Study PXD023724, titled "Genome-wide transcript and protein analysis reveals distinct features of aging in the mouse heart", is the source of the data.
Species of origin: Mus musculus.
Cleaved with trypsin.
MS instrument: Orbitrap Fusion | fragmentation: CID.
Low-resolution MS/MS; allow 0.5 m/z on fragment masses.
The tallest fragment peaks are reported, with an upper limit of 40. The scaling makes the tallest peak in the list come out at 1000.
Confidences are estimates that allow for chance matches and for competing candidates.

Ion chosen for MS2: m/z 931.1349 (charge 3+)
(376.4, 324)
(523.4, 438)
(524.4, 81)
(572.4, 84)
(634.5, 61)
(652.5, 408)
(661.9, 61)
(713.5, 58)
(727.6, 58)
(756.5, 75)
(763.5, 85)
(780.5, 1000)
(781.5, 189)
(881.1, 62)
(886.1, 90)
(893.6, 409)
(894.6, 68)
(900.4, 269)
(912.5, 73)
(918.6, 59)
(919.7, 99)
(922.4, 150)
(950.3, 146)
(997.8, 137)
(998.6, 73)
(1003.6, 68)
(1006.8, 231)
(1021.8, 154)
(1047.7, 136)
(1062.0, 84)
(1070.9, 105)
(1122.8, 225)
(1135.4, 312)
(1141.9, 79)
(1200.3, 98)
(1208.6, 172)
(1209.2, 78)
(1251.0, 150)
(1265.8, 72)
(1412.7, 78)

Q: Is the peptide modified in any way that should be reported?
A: Yes, this peptide has a TMT 6/10/11-plex tag on K22.

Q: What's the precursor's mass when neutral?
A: 2790.383 Da, where the mass equals 3 times (m/z − 1.00728).

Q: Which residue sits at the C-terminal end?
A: Lysine, written K.

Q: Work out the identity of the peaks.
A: y1 at 376.4, y2 at 523.4, y3 at 652.5, y4 at 780.5, y5 at 893.6, y6 at 1021.8, y7 at 1122.8, y8 at 1251.0, b9 at 900.4, b10 at 1047.7, b12 at 1265.8, b13 at 1412.7, b16²⁺ at 886.1, b17²⁺ at 950.3, b18²⁺ at 1006.8, b19²⁺ at 1070.9, b20²⁺ at 1135.4, b21²⁺ at 1208.6, y3-H2O at 634.5, y6-H2O at 1003.6, b18-H2O²⁺ at 997.8, a6 at 572.4, y2 M+1 at 524.4, y4 M+1 at 781.5, y5 M+1 at 894.6

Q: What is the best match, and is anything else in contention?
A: RIEGGSSNVFSMFEQTQIQEFK(tmt) (very high)

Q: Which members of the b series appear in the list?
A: b9, b10, b12, b13, b16, b17, b18, b19, b20 and b21.

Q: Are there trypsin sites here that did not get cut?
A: 1, after R1.

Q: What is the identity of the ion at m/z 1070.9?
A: The peak at m/z 1070.9 comes from b19²⁺, that is, the first 19 residues (RIEGGSSNVFSMFEQTQIQ), charge 2+.